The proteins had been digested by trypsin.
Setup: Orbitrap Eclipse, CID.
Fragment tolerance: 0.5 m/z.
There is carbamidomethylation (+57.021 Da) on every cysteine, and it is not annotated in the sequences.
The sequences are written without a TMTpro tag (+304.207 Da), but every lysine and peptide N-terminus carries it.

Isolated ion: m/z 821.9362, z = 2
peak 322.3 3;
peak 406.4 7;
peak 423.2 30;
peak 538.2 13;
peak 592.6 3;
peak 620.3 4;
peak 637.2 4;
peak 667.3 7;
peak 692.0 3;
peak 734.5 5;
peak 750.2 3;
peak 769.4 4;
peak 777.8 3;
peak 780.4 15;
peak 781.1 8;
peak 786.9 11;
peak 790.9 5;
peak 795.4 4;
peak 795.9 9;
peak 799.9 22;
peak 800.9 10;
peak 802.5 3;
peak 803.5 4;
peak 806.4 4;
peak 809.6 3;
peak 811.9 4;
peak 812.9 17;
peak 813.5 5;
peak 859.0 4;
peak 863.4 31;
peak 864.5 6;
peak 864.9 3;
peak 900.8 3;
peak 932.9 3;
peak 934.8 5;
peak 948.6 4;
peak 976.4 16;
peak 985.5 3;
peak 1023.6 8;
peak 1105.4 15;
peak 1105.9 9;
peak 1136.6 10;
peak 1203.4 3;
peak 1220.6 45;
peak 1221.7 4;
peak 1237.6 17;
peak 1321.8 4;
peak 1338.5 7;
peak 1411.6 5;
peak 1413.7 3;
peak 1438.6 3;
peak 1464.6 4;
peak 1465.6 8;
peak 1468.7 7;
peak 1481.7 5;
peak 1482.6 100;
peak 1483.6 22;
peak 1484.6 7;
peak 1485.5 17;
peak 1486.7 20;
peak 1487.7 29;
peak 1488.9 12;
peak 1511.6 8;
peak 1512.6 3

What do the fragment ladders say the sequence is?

Precursor (2+) at m/z 821.9362: neutral mass 1641.858 Da.

The y-ion series, read from the C-terminus, with a start of 19.018 (water plus a proton):
y2 322.3: +303.3 = possibly F + R, or M(+15.99) + R (order not shown)
y3 423.2: +100.9 = T
y4 538.2: +115.0 = D
y5 667.3: +129.1 = E
y6 780.4: +113.1 = L/I
y8 1023.6: +243.2 = possibly D + Q, or E + N, or G + W, or R + S (order not shown)
y9 1136.6: +113.0 = L/I
y10 1237.6: +101.0 = T
From the last y ion to the intact peptide (MH+): 405.3 = T with the terminal +304.21

The b ions, taken from the N-terminus, build up from a proton (1.007):
b1 406.4: +405.4 = T with the terminal +304.21
b3 620.3: +213.9 = possibly D + V, or L/I + T (order not shown)
b4 734.5: +114.2 = N
b5 863.4: +128.9 = E
b6 976.4: +113.0 = L/I
b8 1220.6: +244.2 = possibly D + E, or F + P, or L/I + M, or M(+15.99) + P (order not shown)
b9 1321.8: +101.2 = T
b10 1468.7: +146.9 = F
From the last b ion up to MH+ less water: 156.2 = R

The match is TTINEIEDTFR (calculated mass 1641.853 Da). Telling L from I takes more than these masses.

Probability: 99%
What each peak is: 322.3 is y2+, 406.4 is b1+, 423.2 is y3+, 538.2 is y4+, 620.3 is b3+, 667.3 is y5+, 734.5 is b4+, 780.4 is y6+, 812.9 is parent-H2O++, 863.4 is b5+, 864.5 is b5+ isotope, 948.6 is a6+, 976.4 is b6+, 1023.6 is y8+, 1136.6 is y9+, 1220.6 is b8+, 1221.7 is b8+ isotope, 1237.6 is y10+, 1321.8 is b9+, 1468.7 is b10+